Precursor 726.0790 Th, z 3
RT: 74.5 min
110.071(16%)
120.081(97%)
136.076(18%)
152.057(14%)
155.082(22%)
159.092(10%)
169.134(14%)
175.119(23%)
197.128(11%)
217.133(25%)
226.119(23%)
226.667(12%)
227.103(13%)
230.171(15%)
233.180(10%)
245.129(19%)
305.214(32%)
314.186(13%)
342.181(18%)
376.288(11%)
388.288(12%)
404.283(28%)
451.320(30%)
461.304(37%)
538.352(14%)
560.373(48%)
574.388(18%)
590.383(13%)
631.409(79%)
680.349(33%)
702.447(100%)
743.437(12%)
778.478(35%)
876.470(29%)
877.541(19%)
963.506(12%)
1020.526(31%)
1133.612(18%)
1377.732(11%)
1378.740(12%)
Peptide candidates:
#1 (+304.21)-VGVAAPPFLGSPVPFGGFR | 99%
Mods: a TMTpro tag on the N-terminus; Calculated mass: 2175.2165 Da; Error: -0.6 ppm; Matched intensity: 68%; Cleavages seen: 12 of 18; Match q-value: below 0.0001; Organism: Homo sapiens; Residues whose order the peaks leave open: P7-F8, P12-V13, P14-F18
Annotation: 175.119 = y(1), 680.349 = y(6), 876.470 = y(8), 963.506 = y(9), 1020.526 = y(10), 1133.612 = y(11), 1377.732 = y(13), 404.283 = b(1), 461.304 = b(2), 560.373 = b(3), 631.409 = b(4), 702.447 = b(5), 376.288 = a(1), 169.134 = int. PV-CO, 197.128 = int. PV, 217.133 = int. PF-CO, 245.129 = int. PF, 342.181 = int. PPF, 120.081 = imm. F, 305.214 = intact tag, 1378.740 = y(13) iso1

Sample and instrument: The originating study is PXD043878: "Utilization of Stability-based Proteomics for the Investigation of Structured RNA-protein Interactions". The sample under study is from Homo sapiens. Recorded for this sample: strain: LNCaP; material: nuclear lysate. enzyme=trypsin. Instrument and fragmentation method: Orbitrap Exploris 480, HCD.